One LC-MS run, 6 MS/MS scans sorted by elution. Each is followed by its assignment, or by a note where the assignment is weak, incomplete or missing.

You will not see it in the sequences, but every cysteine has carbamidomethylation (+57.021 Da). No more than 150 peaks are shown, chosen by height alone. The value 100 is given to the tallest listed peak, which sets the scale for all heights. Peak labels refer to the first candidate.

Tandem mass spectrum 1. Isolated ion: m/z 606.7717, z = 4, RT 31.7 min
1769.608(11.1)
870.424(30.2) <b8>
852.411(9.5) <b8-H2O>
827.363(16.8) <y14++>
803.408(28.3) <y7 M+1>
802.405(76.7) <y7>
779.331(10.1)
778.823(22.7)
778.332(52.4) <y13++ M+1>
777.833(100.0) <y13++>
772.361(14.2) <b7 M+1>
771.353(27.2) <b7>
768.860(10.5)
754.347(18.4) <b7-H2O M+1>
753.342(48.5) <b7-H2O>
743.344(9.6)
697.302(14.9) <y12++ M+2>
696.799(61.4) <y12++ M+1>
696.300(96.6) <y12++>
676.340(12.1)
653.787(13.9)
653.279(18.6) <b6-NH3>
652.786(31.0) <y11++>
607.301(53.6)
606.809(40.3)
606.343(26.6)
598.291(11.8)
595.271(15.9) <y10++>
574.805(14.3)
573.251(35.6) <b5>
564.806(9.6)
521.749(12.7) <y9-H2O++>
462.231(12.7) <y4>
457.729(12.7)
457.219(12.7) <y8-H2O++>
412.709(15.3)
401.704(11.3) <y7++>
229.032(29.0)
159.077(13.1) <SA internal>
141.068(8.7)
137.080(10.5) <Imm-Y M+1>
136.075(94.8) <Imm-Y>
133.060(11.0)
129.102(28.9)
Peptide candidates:
1) KEGEEPTVYSDEEEPKDESAR	fairly high, 90%
Mods: none
Share of listed intensity explained: 71%
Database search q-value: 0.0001

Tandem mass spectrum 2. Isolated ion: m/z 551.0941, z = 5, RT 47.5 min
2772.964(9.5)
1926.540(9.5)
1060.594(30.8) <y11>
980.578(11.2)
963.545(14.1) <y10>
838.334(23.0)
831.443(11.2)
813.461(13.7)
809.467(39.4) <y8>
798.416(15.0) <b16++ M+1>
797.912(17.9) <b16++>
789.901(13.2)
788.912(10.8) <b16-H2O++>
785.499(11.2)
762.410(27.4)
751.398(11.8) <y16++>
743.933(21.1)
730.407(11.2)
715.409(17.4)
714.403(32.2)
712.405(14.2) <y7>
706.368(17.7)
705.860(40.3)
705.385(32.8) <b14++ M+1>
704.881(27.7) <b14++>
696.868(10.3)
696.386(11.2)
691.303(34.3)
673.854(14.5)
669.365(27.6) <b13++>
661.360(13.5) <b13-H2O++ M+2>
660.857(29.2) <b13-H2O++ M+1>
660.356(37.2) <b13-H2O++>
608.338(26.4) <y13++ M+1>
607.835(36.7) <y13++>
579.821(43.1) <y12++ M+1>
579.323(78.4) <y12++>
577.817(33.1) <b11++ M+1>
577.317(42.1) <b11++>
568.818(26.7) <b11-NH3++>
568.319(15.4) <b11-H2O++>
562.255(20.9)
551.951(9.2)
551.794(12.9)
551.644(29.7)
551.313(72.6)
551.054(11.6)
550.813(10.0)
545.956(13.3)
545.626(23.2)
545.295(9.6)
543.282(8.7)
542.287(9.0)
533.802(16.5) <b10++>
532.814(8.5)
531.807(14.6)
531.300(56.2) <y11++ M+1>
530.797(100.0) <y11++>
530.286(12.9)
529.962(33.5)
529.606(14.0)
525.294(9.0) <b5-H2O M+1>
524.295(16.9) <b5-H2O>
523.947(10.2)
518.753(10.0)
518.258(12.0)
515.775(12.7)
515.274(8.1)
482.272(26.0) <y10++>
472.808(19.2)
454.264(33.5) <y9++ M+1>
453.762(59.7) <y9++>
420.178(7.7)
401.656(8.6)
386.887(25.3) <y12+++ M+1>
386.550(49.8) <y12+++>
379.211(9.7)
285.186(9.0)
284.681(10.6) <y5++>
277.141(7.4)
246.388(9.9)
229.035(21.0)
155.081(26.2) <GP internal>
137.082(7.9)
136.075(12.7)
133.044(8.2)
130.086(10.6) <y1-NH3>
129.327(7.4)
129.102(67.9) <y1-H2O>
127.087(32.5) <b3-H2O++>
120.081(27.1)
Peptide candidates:
1) KAADRLPNLSSPSAEGPPGPPSGPAPRK	fairly high, 90%
Mods: none
Share of listed intensity explained: 57%
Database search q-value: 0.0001

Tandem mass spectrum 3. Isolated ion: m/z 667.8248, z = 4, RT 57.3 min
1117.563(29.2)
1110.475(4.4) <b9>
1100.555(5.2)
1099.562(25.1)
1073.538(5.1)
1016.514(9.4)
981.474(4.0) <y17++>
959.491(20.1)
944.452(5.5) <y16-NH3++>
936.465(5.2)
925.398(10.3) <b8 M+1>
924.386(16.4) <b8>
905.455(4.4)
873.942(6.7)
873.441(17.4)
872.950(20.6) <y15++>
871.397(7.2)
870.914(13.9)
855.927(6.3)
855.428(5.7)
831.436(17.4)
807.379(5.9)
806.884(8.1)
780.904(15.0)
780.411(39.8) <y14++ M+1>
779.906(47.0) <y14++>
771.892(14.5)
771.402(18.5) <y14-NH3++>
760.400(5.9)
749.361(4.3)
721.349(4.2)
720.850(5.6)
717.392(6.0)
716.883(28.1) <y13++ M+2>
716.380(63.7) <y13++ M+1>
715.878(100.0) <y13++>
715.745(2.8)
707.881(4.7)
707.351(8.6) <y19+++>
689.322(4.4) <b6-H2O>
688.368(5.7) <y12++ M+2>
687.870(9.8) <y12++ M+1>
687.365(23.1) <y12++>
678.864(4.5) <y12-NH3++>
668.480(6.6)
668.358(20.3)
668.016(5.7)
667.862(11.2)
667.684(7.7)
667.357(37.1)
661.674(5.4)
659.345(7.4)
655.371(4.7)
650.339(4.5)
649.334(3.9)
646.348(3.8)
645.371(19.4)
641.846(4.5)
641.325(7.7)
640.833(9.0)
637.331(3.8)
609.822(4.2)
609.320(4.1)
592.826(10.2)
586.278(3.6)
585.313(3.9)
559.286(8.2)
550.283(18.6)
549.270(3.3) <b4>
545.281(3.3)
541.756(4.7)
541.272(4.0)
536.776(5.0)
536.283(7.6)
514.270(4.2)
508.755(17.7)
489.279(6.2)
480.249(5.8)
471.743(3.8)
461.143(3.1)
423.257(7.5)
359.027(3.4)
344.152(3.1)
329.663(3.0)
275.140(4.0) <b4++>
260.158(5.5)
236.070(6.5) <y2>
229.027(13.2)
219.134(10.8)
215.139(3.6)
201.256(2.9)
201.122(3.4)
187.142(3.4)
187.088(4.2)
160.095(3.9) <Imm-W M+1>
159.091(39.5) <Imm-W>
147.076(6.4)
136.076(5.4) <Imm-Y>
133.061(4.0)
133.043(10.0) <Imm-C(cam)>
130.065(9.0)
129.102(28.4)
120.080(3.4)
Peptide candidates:
1) KYEQGTGCWQGPNRSTTVRLLCG	fairly high, 90%
Mods: only the fixed ones
Share of listed intensity explained: 43%
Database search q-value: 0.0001

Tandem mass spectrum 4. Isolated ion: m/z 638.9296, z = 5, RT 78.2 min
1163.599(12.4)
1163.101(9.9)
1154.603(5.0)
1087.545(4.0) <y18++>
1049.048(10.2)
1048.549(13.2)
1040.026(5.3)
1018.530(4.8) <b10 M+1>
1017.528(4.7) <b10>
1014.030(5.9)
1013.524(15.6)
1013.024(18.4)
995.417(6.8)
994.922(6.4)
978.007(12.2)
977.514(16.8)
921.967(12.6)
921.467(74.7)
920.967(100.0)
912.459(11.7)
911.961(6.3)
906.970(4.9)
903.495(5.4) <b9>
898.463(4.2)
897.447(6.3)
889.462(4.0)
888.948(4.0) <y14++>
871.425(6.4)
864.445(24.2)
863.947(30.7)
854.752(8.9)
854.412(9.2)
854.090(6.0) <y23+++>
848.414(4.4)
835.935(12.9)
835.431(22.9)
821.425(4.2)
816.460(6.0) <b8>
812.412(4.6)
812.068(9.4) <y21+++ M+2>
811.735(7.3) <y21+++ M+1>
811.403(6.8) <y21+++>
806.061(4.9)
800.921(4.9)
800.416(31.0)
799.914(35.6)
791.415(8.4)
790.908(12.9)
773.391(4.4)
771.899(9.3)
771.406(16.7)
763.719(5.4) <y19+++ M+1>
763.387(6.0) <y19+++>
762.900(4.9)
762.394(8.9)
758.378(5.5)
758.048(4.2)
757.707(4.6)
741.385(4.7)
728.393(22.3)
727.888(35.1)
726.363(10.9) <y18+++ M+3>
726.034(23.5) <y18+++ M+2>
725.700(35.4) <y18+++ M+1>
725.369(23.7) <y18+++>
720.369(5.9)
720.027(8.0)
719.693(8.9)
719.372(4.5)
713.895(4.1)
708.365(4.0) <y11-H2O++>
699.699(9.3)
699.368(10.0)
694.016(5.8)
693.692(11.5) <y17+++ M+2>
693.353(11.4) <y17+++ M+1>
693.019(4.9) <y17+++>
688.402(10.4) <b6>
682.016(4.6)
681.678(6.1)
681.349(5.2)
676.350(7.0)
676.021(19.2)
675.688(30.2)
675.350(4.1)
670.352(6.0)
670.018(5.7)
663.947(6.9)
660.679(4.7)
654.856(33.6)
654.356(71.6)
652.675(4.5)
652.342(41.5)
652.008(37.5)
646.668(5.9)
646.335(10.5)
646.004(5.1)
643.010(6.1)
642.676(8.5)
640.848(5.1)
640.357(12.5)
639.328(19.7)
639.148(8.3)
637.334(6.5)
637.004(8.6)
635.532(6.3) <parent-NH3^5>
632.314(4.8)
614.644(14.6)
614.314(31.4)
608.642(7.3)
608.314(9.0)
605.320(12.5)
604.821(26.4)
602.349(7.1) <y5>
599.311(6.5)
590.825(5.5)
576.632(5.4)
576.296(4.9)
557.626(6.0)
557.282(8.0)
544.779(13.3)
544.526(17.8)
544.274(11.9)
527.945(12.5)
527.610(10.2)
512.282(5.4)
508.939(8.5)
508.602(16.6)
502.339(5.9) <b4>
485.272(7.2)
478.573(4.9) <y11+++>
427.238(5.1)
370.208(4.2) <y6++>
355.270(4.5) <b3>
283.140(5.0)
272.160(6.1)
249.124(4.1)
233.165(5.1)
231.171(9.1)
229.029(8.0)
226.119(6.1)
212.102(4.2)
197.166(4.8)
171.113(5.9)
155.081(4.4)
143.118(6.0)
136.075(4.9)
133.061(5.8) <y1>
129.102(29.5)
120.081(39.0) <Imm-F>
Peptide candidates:
1) KLLFEGAGSNPGDKTLEDRFFEHEVKLN	fairly high, 90%
Mods: none
Share of listed intensity explained: 16%
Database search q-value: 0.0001

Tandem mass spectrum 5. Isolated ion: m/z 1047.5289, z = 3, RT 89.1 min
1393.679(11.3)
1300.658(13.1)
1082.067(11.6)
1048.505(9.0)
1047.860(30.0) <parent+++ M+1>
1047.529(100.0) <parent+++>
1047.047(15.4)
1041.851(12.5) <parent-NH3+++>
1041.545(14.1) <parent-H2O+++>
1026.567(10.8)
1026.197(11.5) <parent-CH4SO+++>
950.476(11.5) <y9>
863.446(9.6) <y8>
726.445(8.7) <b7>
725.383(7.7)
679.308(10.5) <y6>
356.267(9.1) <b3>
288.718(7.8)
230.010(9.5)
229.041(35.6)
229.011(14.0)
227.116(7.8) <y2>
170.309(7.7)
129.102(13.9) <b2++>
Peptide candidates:
1) KKVADALTNAVAHVDDM[Oxidation]PNALSALSDLHAH	low, 60%
2) something unlisted	low, 40%

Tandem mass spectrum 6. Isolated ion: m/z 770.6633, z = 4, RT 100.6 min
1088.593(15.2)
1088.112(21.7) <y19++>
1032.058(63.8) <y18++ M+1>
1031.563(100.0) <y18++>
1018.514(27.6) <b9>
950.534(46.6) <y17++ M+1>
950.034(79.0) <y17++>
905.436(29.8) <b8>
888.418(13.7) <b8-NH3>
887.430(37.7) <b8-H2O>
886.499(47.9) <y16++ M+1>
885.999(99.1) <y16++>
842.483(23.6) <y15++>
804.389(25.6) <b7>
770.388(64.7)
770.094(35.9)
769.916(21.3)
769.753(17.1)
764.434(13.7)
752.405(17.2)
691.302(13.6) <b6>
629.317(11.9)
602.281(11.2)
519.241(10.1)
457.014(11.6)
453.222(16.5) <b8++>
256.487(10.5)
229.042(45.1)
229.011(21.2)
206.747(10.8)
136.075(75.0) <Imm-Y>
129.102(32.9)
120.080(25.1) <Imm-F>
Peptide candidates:
1) KFQDGDLTLYQSNTILRHLGRTLGLYG	fairly high, 90%
Mods: none
Share of listed intensity explained: 68%
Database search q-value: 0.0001

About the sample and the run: The analysed material came from Homo sapiens. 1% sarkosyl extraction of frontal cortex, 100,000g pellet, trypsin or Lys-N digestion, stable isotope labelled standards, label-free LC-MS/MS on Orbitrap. Conditions of this sample: material: frontal cortex; clinical group: Alzheimer's disease. Protein cleavage by Lys-N. Fragmentation was carried out by HCD, with Orbitrap Eclipse as the instrument.